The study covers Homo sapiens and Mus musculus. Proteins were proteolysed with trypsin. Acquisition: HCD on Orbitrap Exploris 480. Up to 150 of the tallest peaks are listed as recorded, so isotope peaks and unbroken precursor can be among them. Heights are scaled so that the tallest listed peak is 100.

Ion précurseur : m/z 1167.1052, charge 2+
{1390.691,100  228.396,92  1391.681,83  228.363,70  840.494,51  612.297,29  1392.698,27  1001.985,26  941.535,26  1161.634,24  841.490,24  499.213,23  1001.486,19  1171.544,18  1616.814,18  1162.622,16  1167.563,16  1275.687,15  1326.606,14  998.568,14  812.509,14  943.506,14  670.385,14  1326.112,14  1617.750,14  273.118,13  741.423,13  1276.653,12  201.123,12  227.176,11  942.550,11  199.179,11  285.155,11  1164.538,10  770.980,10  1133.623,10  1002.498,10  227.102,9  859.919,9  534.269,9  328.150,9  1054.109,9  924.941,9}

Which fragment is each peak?
y9 at 943.506 | b2 at 227.176 | b6 at 670.385 | b7 at 741.423 | b8 at 840.494 | b9 at 941.535 | b10 at 998.568 | b11 at 1161.634 | b12 at 1275.687 | b13 at 1390.691 | b15 at 1616.814 | b19++ at 1001.486 | y2-H2O at 201.123 | y19-NH3++ at 1001.985 | a2 at 199.179 | a11 at 1133.623 | internal PE at 227.102 | internal TGN at 273.118 | internal GNI at 285.155 | internal PET at 328.150 | internal PETGN at 499.213 | internal PETGNI at 612.297 | b8 13C at 841.490

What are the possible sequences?
LLSAERAVTGYNDPETGNIISL
Confidence in the match: 99%

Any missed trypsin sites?
1 found, after R6.

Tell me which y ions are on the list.
y9.